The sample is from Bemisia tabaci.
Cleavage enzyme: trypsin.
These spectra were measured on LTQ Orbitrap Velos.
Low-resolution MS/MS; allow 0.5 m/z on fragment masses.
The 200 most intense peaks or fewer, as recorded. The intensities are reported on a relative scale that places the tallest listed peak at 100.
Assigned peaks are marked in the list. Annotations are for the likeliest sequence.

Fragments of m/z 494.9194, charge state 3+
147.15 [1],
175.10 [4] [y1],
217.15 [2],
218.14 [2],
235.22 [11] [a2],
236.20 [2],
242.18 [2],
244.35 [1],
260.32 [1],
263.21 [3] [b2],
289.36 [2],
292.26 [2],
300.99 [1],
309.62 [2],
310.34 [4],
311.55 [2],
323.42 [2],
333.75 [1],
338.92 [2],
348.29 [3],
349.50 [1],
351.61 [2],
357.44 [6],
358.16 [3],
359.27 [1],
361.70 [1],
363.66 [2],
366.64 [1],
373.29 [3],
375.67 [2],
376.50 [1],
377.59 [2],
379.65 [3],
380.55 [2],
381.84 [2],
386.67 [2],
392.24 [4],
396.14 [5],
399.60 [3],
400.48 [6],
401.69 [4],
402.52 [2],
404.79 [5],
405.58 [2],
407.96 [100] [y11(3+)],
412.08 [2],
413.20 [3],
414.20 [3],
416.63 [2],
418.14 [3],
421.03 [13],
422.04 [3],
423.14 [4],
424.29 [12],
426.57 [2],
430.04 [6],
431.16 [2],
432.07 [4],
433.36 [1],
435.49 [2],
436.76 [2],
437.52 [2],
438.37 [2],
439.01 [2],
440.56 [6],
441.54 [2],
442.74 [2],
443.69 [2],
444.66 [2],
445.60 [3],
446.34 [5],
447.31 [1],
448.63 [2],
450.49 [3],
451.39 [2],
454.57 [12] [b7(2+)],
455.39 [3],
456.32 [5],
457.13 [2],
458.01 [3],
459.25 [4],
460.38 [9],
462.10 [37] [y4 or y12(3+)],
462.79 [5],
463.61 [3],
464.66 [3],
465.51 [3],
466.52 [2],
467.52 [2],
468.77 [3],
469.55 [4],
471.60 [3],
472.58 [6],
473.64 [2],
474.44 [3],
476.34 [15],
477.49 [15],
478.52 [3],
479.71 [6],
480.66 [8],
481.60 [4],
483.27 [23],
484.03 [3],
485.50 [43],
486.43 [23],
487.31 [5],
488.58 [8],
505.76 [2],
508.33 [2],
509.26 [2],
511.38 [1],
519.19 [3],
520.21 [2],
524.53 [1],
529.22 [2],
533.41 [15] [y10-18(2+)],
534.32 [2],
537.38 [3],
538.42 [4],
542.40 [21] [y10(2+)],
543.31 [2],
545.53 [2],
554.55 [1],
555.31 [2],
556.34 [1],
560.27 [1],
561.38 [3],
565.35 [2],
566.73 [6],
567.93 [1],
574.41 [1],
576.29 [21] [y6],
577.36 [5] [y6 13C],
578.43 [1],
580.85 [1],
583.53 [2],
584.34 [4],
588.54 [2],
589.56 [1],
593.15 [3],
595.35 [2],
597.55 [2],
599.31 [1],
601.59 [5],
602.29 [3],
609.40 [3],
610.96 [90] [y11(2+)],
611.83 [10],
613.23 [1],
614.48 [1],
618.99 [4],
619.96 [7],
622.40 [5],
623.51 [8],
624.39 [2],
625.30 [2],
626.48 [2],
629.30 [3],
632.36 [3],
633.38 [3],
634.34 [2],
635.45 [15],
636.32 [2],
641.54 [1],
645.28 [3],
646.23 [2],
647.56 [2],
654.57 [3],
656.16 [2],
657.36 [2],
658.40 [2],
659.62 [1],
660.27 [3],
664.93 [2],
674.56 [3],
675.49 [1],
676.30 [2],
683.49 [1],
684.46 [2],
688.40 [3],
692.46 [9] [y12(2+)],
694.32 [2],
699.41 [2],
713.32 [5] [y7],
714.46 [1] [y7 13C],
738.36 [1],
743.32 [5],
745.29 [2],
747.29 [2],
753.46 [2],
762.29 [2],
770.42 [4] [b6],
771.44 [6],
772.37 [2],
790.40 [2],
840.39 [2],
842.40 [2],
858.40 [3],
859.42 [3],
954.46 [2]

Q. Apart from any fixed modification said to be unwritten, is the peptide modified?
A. None to report.

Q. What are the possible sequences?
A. VYHEQLHGGSVTR
Reliability: 99%

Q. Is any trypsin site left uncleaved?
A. There are none.

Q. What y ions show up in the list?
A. y1, y6, y7, y10, y11 and y12.

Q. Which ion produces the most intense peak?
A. For m/z 407.96, the assignment is y11(3+): the last 11 residues (HEQLHGGSVTR), charge 3+.